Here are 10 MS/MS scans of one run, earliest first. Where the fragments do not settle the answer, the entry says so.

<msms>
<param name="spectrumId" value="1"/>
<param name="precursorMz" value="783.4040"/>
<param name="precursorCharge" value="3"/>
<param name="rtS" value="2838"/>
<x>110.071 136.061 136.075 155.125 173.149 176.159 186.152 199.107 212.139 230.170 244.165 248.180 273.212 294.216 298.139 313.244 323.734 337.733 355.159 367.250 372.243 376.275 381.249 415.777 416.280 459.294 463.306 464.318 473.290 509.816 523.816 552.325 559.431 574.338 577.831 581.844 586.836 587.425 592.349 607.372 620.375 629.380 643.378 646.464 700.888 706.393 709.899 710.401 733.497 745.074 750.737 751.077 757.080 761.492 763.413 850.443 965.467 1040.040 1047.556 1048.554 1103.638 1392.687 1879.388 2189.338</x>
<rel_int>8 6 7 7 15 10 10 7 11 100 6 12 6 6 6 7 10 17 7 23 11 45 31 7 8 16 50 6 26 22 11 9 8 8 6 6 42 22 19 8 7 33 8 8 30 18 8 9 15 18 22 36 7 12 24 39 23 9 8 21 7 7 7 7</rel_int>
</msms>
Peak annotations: intact tag = 230.170, y2 = 463.306, y1 = 376.275, b8-H3PO4^2+ = 586.836, y6 = 850.443, precursor-H3PO4^3+ isotope = 751.077, b3^2+ = 381.249, b10-H3PO4^2+ = 700.888, b5^2+ = 473.290, y5 = 763.413, y7 = 965.467, precursor-H3PO4^3+ = 750.737, b1 = 587.425, y3 = 592.349, y4 = 706.393, b2^2+ = 337.733, a3 = 733.497, b3 = 761.492, b6^2+ = 523.816, b3-H2O^2+ = 372.243, b7^2+ = 552.325, b9-H3PO4^2+ = 643.378, a1 = 559.431, y3-H2O = 574.338, a2 = 646.464, b7 = 1103.638, y12-H3PO4 = 1392.687, b1^2+ = 294.216
Assignment: [TMT6plex]-K[TMT6plex]SSPSTGS[Phospho]LDSGNESK[TMT6plex] (high, 99%)
Modifications: a TMT 6/10/11-plex tag on the N-terminus, a TMT 6/10/11-plex tag on K1, phosphorylation on S8 and a TMT 6/10/11-plex tag on K16
Protein match: Arf-GAP with coiled-coil, ANK repeat and PH domain-containing protein 2 (ACAP2, Q15057)
Measured neutral mass: 2347.190 Da

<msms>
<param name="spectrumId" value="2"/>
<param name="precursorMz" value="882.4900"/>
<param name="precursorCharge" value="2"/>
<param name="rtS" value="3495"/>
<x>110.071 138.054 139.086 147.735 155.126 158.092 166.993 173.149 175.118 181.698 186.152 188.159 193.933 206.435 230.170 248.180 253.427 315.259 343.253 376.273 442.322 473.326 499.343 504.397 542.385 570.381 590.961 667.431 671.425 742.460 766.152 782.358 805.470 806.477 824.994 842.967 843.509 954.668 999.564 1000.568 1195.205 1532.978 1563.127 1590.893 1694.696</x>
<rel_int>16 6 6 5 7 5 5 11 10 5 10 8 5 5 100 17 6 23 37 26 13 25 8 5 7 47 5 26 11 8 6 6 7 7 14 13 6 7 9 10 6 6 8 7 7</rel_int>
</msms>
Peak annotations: intact tag = 230.170, b4 = 570.381, b1 = 343.253, y4 = 667.431, y1 = 376.273, y2 = 473.326, a1 = 315.259, b2 = 442.322, b5 = 671.425, b9-H3PO4 isotope = 1000.568, b9-H3PO4 = 999.564, b6 = 742.460, b3 = 499.343, a4 = 542.385, b7 = 843.509
Assignment: [TMT6plex]-LVGATATSS[Phospho]PPPK[TMT6plex] (medium, 75%); alternatively [TMT6plex]-LVGATATS[Phospho]SPPPK[TMT6plex] (very low, 20%)
Protein match: UAP56-interacting factor (FYTTD1, Q96QD9)
Measured neutral mass: 1762.965 Da

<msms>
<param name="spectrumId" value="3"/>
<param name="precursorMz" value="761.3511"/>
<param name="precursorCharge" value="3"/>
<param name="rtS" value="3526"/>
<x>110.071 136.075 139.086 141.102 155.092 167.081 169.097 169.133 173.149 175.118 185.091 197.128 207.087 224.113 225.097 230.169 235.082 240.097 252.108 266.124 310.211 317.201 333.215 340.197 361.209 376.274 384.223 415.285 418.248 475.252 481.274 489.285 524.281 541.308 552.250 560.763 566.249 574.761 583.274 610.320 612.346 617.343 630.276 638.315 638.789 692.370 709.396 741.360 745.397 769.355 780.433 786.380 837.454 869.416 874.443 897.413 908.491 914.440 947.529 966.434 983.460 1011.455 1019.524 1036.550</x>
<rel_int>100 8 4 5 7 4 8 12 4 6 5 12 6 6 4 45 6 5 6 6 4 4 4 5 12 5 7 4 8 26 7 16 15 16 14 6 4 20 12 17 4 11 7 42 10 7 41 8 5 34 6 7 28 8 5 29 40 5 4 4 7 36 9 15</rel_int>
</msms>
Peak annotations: imm(H) = 110.071, intact tag = 230.169, b3 = 638.315, y7-H3PO4 = 709.396, y10-H3PO4 = 908.491, b6 = 1011.455, b4 = 769.355, b5 = 897.413, y9-H3PO4 = 837.454, b2 = 475.252, b7^2+ = 574.761, a3 = 610.320, y5-H3PO4 = 541.308, y11-H3PO4 = 1036.550, b1 = 361.209, b8^2+ = 638.789, internal AP = 169.097, a5 = 869.416, imm(Y) = 136.075, a4 = 741.360, a6 = 983.460, b8-NH3^2+ = 630.276, internal NH = 252.108, y1 = 175.118, y8-H3PO4 = 780.433, internal HQ = 266.124, internal NH-CO = 224.113, internal AP-CO = 141.102, a1 = 333.215, b7-NH3^2+ = 566.249, y6-H3PO4 = 612.346
Assignment: [TMT6plex]-MNYMQNHQAGAPAPS[Phospho]LSR (low, 55%); alternatively [TMT6plex]-MNYMQNHQAGAPAPSLS[Phospho]R (low, 45%)
Protein match: Chromodomain-helicase-DNA-binding protein 8 (CHD8, Q9HCK8)
Measured neutral mass: 2281.031 Da

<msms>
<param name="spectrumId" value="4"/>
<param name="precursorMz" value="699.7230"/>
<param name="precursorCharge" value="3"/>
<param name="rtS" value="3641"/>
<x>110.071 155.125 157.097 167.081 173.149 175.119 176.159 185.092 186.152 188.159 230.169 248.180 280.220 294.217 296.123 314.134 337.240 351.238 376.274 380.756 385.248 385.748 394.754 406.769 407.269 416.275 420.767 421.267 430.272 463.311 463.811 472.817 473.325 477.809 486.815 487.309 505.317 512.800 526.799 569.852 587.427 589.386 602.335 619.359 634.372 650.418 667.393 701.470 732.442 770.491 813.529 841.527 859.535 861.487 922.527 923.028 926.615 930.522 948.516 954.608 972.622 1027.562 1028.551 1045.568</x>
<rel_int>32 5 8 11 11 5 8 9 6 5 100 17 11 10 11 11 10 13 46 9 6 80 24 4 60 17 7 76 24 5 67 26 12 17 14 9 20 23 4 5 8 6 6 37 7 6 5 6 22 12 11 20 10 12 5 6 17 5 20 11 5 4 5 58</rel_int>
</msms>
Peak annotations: intact tag = 230.169, b3-H3PO4^2+ = 385.748, b4-H3PO4^2+ = 421.267, y7 = 1045.568, y1 = 376.274, y3 = 619.359, y4 = 732.442, y2 = 505.317, y6 = 948.516, b4-H3PO4 = 841.527, b5-H3PO4^2+ = 477.809, b2^2+ = 351.238, b3-H3PO4 = 770.491, y5 = 861.487, internal PSE-H2O = 296.123, internal PSE = 314.134, b5-H3PO4 = 954.608, internal PS-H2O = 167.081, b1^2+ = 294.217, internal PS = 185.092, y2-H2O = 487.309, b1 = 587.427, internal PS-CO = 157.097, b8-H3PO4^2+ = 634.372, b2 = 701.470, y3-NH3 = 602.335, y7-NH3 = 1028.551, b7-H3PO4^2+ = 569.852, y7-H2O = 1027.562, b5^2+ = 526.799
Assignment: [TMT6plex]-K[TMT6plex]NS[Phospho]AIPSELNEK[TMT6plex] (high, 99%)
Modifications: a TMT 6/10/11-plex tag on the N-terminus, a TMT 6/10/11-plex tag on K1, phosphorylation on S3 and a TMT 6/10/11-plex tag on K12
Protein match: Optineurin (OPTN, Q96CV9)
Measured neutral mass: 2096.147 Da

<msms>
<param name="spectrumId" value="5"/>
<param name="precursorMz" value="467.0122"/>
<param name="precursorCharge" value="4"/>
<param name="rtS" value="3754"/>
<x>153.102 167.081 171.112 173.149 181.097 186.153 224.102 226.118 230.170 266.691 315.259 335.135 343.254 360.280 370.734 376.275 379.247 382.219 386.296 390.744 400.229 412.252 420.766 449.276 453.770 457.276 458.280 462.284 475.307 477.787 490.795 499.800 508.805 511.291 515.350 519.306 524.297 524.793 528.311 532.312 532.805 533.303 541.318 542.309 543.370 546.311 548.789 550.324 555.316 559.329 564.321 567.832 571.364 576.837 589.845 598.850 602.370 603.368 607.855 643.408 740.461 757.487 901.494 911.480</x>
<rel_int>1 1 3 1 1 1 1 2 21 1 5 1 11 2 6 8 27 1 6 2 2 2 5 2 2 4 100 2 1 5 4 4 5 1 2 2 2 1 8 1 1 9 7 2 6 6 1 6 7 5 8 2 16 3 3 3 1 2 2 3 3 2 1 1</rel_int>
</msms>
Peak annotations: b2 = 458.280, y4^2+ = 379.247, intact tag = 230.170, b3 = 571.364, b1 = 343.254, y1 = 376.275, a3 = 543.370, y8-H3PO4^2+ = 550.324, y4-NH3^2+ = 370.734, a1 = 315.259, y5-H3PO4^2+ = 420.766, y7-H3PO4^2+ = 499.800, y4-NH3 = 740.461, y9-H3PO4^2+ = 598.850, y3-NH3 = 643.408, y2-NH3 = 515.350, y4 = 757.487, internal PQ = 226.118, y2^2+ = 266.691, y7^2+ = 548.789, internal PQR = 382.219
Assignment: [TMT6plex]-LDIPTGTT[Phospho]PQRK[TMT6plex] (fairly high, 95%)
Modifications: a TMT 6/10/11-plex tag on the N-terminus, phosphorylation on T8 and a TMT 6/10/11-plex tag on K12
Protein match: Kinesin-like protein KIF11 (KIF11, P52732)
Measured neutral mass: 1864.020 Da

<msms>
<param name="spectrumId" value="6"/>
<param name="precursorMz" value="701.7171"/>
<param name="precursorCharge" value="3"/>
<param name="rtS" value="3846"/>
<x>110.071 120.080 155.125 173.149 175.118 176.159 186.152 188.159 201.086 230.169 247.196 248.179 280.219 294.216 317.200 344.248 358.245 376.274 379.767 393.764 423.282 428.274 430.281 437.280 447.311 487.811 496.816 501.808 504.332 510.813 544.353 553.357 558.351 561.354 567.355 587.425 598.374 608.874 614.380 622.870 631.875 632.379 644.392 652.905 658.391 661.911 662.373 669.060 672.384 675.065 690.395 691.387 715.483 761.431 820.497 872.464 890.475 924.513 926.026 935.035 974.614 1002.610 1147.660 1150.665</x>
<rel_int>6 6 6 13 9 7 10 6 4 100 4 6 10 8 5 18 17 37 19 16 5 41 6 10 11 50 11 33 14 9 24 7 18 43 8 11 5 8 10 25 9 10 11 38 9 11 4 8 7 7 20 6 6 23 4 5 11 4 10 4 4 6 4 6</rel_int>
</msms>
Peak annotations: intact tag = 230.169, y4 = 561.354, b4-H3PO4^2+ = 428.274, y1 = 376.274, b5-H3PO4^2+ = 501.808, b7-H3PO4^2+ = 622.870, y6 = 761.431, y5 = 690.395, b6-H3PO4^2+ = 558.351, b2^2+ = 358.245, b3^2+ = 393.764, y3 = 504.332, y2 = 447.311, y7 = 890.475, b1 = 587.425, b8-H3PO4^2+ = 658.391, b1^2+ = 294.216, precursor-H3PO4^3+ = 669.060, y5-H2O = 672.384, b5-H3PO4 = 1002.610, imm(F) = 120.080, y2-NH3 = 430.281, b2 = 715.483, y7-H2O = 872.464, internal EA = 201.086
Assignment: [TMT6plex]-K[TMT6plex]QAS[Phospho]FLEAEGGAK[TMT6plex] (high, 99%)
Modifications: a TMT 6/10/11-plex tag on the N-terminus, a TMT 6/10/11-plex tag on K1, phosphorylation on S4 and a TMT 6/10/11-plex tag on K13
Protein match: Ras and Rab interactor 2 (RIN2, Q8WYP3)
Measured neutral mass: 2102.129 Da

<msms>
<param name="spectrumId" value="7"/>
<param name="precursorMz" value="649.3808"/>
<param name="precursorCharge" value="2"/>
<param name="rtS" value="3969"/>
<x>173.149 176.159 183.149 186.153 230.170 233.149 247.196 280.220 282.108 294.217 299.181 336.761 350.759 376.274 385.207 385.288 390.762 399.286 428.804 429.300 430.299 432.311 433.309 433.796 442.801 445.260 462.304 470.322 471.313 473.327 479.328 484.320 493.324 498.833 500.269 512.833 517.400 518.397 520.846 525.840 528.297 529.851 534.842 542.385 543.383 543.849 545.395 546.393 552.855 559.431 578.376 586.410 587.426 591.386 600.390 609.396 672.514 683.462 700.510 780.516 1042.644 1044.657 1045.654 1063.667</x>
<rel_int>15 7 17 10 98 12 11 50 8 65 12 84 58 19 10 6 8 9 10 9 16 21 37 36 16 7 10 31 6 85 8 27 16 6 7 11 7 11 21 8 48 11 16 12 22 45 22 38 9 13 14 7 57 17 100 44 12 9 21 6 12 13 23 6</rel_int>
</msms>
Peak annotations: precursor-H3PO4^2+ = 600.390, intact tag = 230.170, b1 = 587.426, b4-H2O^2+ = 433.796, b5-H3PO4^2+ = 484.320, b2 = 700.510, b4^2+ = 442.801, b6-H3PO4^2+ = 534.842, a1 = 559.431, a2 = 672.514, y2 = 233.149, y5-H3PO4 = 500.269
Assignment: [TMT6plex]-K[TMT6plex]LPST[Phospho]TL (low, 60%); alternatively [TMT6plex]-K[TMT6plex]LPS[Phospho]TTL (very low, 35%)
Protein match: Ribosomal protein S6 kinase alpha-1 (RPS6KA1, Q15418)
Measured neutral mass: 1296.747 Da

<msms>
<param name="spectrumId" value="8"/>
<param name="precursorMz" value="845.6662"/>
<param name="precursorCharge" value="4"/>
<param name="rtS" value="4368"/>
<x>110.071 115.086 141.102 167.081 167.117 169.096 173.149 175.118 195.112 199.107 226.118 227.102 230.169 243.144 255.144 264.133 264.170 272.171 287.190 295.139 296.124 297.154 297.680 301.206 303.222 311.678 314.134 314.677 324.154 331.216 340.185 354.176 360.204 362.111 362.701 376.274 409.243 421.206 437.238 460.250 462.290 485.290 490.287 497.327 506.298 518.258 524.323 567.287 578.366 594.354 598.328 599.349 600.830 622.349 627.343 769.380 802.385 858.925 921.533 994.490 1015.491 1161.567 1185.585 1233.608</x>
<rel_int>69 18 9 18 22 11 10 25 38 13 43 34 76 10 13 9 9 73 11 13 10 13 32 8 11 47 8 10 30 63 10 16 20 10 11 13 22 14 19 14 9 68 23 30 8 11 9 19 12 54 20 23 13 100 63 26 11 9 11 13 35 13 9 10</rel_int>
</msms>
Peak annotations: b4 = 622.349, intact tag = 230.169, y2 = 272.171, imm(H) = 110.071, b3 = 485.290, b1 = 331.216, a4 = 594.354, b4^2+ = 311.678, y16-H3PO4^2+ = 1015.491, internal PPE = 324.154, y1 = 175.118, b5^2+ = 360.204, internal PPEI = 437.238, y5-H3PO4 = 567.287, internal PPPE = 421.206, y8-H3PO4^2+ = 600.830, y2-NH3 = 255.144, a1 = 303.222, y12-H3PO4^2+ = 802.385, internal PPPPE = 518.258, internal PEI = 340.185, internal PSE-H2O = 296.124, y20-H3PO4^2+ = 1233.608, y13-H3PO4^2+ = 858.925, internal PSE = 314.134
Assignment: [TMT6plex]-TPGHPPPPEIPSELGAC[Carbamidomethyl]DFEK[TMT6plex]PES[Phospho]PR (fairly high, 90%)
Modifications: a TMT 6/10/11-plex tag on the N-terminus, carbamidomethylation on C17, a TMT 6/10/11-plex tag on K21 and phosphorylation on S24
Protein match: Golgi-specific brefeldin A-resistance guanine nucleotide exchange factor 1 (GBF1, Q92538)
Measured neutral mass: 3378.636 Da

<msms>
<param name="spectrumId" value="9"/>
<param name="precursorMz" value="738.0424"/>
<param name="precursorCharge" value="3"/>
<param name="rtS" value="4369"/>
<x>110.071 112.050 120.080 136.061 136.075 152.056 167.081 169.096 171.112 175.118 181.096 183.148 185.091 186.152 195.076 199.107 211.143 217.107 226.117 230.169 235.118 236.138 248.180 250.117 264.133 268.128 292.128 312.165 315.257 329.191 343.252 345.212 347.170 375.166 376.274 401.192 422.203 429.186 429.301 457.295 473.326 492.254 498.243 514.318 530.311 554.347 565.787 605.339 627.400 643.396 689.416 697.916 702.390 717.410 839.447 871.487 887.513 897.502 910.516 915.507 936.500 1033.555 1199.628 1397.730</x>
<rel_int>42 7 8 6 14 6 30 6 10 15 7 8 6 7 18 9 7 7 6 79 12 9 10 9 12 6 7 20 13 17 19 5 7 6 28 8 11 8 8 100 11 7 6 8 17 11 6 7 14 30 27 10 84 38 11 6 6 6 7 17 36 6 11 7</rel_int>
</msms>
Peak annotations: b2 = 457.295, y6 = 702.390, intact tag = 230.169, imm(H) = 110.071, b4 = 717.410, y8 = 936.500, a4 = 689.416, y3-NH3 = 312.165, b1 = 343.252, b6 = 915.507, y3 = 329.191, y1 = 175.118, imm(Y) = 136.075, a1 = 315.257, internal PH = 235.118, y11-H3PO4 = 1199.628, b3 = 554.347, y7 = 839.447, internal PT-CO = 171.112, internal PT = 199.107, internal PL-CO = 183.148, a2 = 429.301, y5 = 605.339, internal PL = 211.143, internal PT-H2O = 181.096, y13-H3PO4 = 1397.730, y4 = 492.254, a6 = 887.513, internal NPY = 375.166, y9 = 1033.555, b6-H2O = 897.502
Assignment: [TMT6plex]-LNPYPTPS[Phospho]PPHPLYPGR (fairly high, 95%)
Modifications: a TMT 6/10/11-plex tag on the N-terminus and phosphorylation on S8
Protein match: Tight junction-associated protein 1 (TJAP1, Q5JTD0)
Measured neutral mass: 2211.105 Da

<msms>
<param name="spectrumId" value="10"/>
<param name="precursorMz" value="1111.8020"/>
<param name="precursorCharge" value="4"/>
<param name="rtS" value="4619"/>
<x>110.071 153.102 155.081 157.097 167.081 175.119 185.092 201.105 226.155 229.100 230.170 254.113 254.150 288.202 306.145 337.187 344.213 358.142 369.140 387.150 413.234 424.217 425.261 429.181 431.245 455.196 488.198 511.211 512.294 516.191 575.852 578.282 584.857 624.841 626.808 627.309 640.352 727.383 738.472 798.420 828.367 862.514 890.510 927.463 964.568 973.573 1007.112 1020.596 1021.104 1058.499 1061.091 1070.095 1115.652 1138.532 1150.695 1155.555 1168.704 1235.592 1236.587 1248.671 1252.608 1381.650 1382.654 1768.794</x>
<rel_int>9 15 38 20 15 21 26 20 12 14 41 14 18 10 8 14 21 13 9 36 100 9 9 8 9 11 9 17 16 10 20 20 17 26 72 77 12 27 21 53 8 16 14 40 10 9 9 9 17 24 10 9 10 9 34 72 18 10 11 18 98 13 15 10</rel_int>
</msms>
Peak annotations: b2-H3PO4 = 413.234, y11 = 1252.608, y11^2+ isotope = 627.309, y11^2+ = 626.808, y10 = 1155.555, y7 = 798.420, intact tag = 230.170, y8 = 927.463, internal PG = 155.081, internal PSSD = 387.150, y6 = 727.383, b7-H2O^2+ = 624.841, internal PS = 185.092, y9 = 1058.499, b1 = 344.213, y1 = 175.119, internal GV = 157.097, y10^2+ = 578.282, internal PM-CO = 201.105, b7-H2O = 1248.671, b7-H3PO4 = 1168.704, internal PGV = 254.150, b7-H3PO4^2+ = 584.857, b2 = 511.211, y4 = 512.294, internal PS-H2O = 167.081, y12 isotope = 1382.654, internal PM = 229.100, y12 = 1381.650, internal PME = 358.142, y5 = 640.352, internal EPPM = 455.196, y11-NH3 isotope = 1236.587, internal PSSDE = 516.191, y2 = 288.202, y11-NH3 = 1235.592, y10-NH3 = 1138.532, y3 = 425.261, imm(H) = 110.071, internal PMEA = 429.181
Assignment: [TMT6plex]-NS[Phospho]PVTK[TMT6plex]TPPRDLPTIPGVTS[Phospho]PSSDEPPMEASQSHLR (very low, 20%); alternatively [TMT6plex]-NS[Phospho]PVTK[TMT6plex]TPPRDLPTIPGVTSPSS[Phospho]DEPPMEASQSHLR (very low, 15%); alternatively [TMT6plex]-NS[Phospho]PVTK[TMT6plex]T[Phospho]PPRDLPTIPGVTSPSSDEPPMEASQSHLR (very low, 15%); alternatively [TMT6plex]-NS[Phospho]PVTK[TMT6plex]TPPRDLPTIPGVTSPS[Phospho]SDEPPMEASQSHLR (very low, 10%)
Measured neutral mass: 4443.179 Da

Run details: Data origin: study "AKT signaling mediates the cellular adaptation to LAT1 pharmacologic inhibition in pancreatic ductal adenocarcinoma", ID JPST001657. The sample under study is from Homo sapiens. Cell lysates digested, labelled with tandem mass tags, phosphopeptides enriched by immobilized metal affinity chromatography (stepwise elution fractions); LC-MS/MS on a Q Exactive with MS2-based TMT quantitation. Protein cleavage by trypsin. For these measurements the instrument was Q Exactive.